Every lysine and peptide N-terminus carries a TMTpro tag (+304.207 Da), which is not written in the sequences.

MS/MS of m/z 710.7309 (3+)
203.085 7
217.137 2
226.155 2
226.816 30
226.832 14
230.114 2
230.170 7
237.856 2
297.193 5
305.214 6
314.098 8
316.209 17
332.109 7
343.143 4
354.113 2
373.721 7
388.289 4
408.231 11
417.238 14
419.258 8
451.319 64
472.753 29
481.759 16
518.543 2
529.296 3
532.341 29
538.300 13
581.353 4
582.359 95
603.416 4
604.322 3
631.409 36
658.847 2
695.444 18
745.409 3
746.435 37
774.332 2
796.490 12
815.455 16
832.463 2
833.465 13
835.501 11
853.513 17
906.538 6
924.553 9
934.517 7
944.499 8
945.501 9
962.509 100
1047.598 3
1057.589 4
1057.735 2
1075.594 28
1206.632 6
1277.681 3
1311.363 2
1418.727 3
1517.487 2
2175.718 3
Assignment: NLVDSEIMAGTLMK
Match probability: 99%
Could also be: none in contention
Matched intensity: 73%; Cleavages seen: 13 of 13; Protein match: Ribosomal protein uS12 methylthiotransferase RimO (rimO, Q6MGT1); Taxon: Bdellovibrio bacteriovorus
Identified fragments:
203.085 → int. MA
230.114 → int. AGT
305.214 → intact tag
314.098 → int. DSE-H2O
332.109 → int. DSE
419.258 → b1
451.319 → y1
532.341 → b2
582.359 → y2
603.416 → a3
631.409 → b3
695.444 → y3
746.435 → b4
796.490 → y4
815.455 → b5-H2O
833.465 → b5
835.501 → y5-H2O
853.513 → y5
906.538 → y6-H2O
924.553 → y6
934.517 → a6
944.499 → b6-H2O
945.501 → b6-H2O isotope
962.509 → b6
1047.598 → a7
1057.589 → b7-H2O
1075.594 → b7
1206.632 → b8
1277.681 → b9

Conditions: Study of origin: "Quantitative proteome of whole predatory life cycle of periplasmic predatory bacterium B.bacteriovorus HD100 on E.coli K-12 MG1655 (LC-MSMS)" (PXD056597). The sample was prepared from Bdellovibrio bacteriovorus HD100. Sample conditions: strain: HD100 and K-12 MG1655; material: cell pellet; genotype: wild type; medium: Ca/HEPES buffer. Proteins were proteolysed with trypsin. Acquisition instrument: Orbitrap Fusion Lumos.